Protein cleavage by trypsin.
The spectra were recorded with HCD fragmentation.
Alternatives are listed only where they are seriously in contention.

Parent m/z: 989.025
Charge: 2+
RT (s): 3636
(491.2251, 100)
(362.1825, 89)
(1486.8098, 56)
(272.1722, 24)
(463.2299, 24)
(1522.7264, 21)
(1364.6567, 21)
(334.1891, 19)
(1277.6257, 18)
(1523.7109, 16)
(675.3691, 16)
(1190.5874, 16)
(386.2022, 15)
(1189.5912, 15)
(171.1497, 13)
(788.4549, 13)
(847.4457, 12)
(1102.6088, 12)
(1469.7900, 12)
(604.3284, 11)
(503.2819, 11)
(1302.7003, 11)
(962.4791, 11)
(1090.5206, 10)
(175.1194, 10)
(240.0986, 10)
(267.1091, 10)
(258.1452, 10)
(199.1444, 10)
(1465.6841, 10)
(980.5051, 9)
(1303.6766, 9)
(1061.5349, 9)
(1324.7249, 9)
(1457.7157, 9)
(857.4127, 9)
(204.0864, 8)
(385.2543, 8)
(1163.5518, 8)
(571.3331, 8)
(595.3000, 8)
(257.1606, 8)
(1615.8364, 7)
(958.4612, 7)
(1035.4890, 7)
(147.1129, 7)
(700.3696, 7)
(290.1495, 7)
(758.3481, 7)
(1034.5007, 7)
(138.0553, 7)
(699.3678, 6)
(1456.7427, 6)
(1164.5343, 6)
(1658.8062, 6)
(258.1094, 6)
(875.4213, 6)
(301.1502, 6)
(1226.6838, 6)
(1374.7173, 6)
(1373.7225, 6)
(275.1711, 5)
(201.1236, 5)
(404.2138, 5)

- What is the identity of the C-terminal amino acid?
  Lysine [K].

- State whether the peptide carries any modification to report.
  Yes, list cyclisation to pyroglutamate on the N-terminus.

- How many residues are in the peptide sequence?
  Residues: 18.

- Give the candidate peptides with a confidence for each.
  1. (-17.03)-QLHEPSTVTNVLATVEQK (confidence 99%)

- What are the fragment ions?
  491.2251 is b4, 362.1825 is b3, 1486.8098 is y14, 463.2299 is a4, 334.1891 is a3, 675.3691 is y6, 386.2022 is y3-H2O, 1189.5912 is b11, 788.4549 is y7, 1102.6088 is y10, 1469.7900 is y14-NH3, 604.3284 is y5, 503.2819 is y4, 1090.5206 is b10, 240.0986 is int EQ-H2O, 267.1091 is int HE, 258.1452 is y2-NH3, 980.5051 is precursor-NH3++, 1457.7157 is b14-NH3, 857.4127 is b8-H2O, 595.3000 is b11++, 257.1606 is y2-H2O, 1615.8364 is y15, 958.4612 is b9-H2O, 147.1129 is y1, 758.3481 is b7-H2O, 1456.7427 is b14-H2O, 258.1094 is int EQ, 875.4213 is b8, 1374.7173 is b13 13C, 1373.7225 is b13, 275.1711 is y2, 201.1236 is int TV, 404.2138 is y3
Further peaks fit a co-eluting peptide: VVEQGTSSEVDFEWIPR, charge 2, m/z 989.48; its peaks: 175.1194 is y1, 199.1444 is b2, 272.1722 is y2, 385.2543 is y3, 571.3331 is y4, 847.4457 is y6, 962.4791 is y7, 1061.5349 is y8, 1190.5874 is y9, 1364.6567 is y11, 1522.7264 is y13